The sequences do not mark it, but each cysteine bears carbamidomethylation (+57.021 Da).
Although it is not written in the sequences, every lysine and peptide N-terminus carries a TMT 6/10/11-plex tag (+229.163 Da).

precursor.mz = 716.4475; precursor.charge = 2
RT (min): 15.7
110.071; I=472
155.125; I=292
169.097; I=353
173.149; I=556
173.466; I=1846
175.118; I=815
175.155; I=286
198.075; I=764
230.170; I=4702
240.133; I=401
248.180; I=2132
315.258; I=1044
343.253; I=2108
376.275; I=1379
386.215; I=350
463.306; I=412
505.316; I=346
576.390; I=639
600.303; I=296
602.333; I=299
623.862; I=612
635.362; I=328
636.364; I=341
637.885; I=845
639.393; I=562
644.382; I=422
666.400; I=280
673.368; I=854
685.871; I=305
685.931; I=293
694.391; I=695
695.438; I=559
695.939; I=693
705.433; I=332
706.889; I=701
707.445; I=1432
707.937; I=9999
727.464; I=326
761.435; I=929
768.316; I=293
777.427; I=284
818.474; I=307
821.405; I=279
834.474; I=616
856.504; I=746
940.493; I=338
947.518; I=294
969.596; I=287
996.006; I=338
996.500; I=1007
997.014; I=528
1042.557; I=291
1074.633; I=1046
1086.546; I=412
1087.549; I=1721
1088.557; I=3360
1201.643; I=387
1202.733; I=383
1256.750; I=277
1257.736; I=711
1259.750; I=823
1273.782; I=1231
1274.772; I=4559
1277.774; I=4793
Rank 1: LVREELSK
Assignment confidence: 99%
PTMs: only the fixed ones
Intensity explained: 37%
Bond coverage: 6 of 7
Protein match: Uncharacterized protein (CTHT_0060200, G0SEZ1)
Taxon: Chaetomium thermophilum
Marked peaks:
110.071; I=472 (unknown)
155.125; I=292 (unknown)
169.097; I=353 (unknown)
173.149; I=556 (unknown)
173.466; I=1846 (unknown)
175.118; I=815 (unknown)
175.155; I=286 (unknown)
198.075; I=764 (unknown)
230.170; I=4702 (intact tag)
240.133; I=401 (unknown)
248.180; I=2132 (unknown)
315.258; I=1044 (a1)
343.253; I=2108 (b1)
376.275; I=1379 (y1)
386.215; I=350 (unknown)
463.306; I=412 (y2)
505.316; I=346 (unknown)
576.390; I=639 (y3)
600.303; I=296 (unknown)
602.333; I=299 (unknown)
623.862; I=612 (unknown)
635.362; I=328 (unknown)
636.364; I=341 (unknown)
637.885; I=845 (unknown)
639.393; I=562 (unknown)
644.382; I=422 (unknown)
666.400; I=280 (unknown)
673.368; I=854 (unknown)
685.871; I=305 (unknown)
685.931; I=293 (unknown)
694.391; I=695 (unknown)
695.438; I=559 (unknown)
695.939; I=693 (unknown)
705.433; I=332 (y4)
706.889; I=701 (unknown)
707.445; I=1432 (precursor-H2O^2+)
707.937; I=9999 (precursor-NH3^2+)
727.464; I=326 (b4)
761.435; I=929 (unknown)
768.316; I=293 (unknown)
777.427; I=284 (unknown)
818.474; I=307 (unknown)
821.405; I=279 (unknown)
834.474; I=616 (y5)
856.504; I=746 (b5)
940.493; I=338 (unknown)
947.518; I=294 (unknown)
969.596; I=287 (b6)
996.006; I=338 (unknown)
996.500; I=1007 (unknown)
997.014; I=528 (unknown)
1042.557; I=291 (unknown)
1074.633; I=1046 (unknown)
1086.546; I=412 (unknown)
1087.549; I=1721 (unknown)
1088.557; I=3360 (unknown)
1201.643; I=387 (unknown)
1202.733; I=383 (unknown)
1256.750; I=277 (unknown)
1257.736; I=711 (unknown)
1259.750; I=823 (unknown)
1273.782; I=1231 (unknown)
1274.772; I=4559 (unknown)
1277.774; I=4793 (unknown)

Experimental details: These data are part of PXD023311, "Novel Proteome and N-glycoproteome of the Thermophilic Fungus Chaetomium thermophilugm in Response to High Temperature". Origin (species): Thermochaetoides thermophila. Sample conditions: strain: CGMCC 3.17990; material: mycelium; medium: CCM medium; time: 3 days growth; temperature: 30, 50 and 55 °C mixed in one TMT set; fraction: 6. The peptides result from digestion with trypsin. Spectra were recorded on Q Exactive Plus using HCD fragmentation.